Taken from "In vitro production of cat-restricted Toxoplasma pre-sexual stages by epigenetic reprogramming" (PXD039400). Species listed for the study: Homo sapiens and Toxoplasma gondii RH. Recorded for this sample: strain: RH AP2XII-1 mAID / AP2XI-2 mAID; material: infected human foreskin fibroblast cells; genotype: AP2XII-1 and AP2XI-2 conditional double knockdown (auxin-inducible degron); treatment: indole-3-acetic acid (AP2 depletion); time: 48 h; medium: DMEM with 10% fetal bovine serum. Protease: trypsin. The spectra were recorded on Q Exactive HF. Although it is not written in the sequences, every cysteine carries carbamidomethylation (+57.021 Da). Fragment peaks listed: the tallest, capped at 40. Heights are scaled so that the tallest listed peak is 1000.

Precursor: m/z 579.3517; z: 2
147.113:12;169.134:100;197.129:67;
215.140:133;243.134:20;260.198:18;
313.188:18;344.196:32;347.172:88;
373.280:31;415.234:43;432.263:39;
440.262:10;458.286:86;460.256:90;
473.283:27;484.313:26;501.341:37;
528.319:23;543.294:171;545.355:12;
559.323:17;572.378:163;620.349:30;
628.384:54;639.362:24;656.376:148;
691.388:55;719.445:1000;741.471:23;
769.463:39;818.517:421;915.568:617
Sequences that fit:
1. EIPVFAQLLK | secure, 99%
Modifications: none; Calculated mass: 1156.6856 Da; Precursor error: +2.8 ppm; Matched intensity: 90%; Bond coverage: 8 of 9; Taxon: Toxoplasma gondii; Order not fixed by the main ion series: E1-I2
Matched peaks: {"y1": 147.113, "y2": 260.198, "y3": 373.280, "y4": 501.341, "y5": 572.378, "y6": 719.445, "y7": 818.517, "y8": 915.568, "y8++": 458.286, "b2": 243.134, "y4-NH3": 484.313, "a2": 215.140, "internal-PV-CO": 169.134, "internal-PV": 197.129, "internal-AQL": 313.188, "internal-PVF": 344.196, "internal-FAQ": 347.172, "internal-PVFA": 415.234, "internal-FAQL": 460.256, "internal-PVFAQ": 543.294, "internal-PVFAQL": 656.376}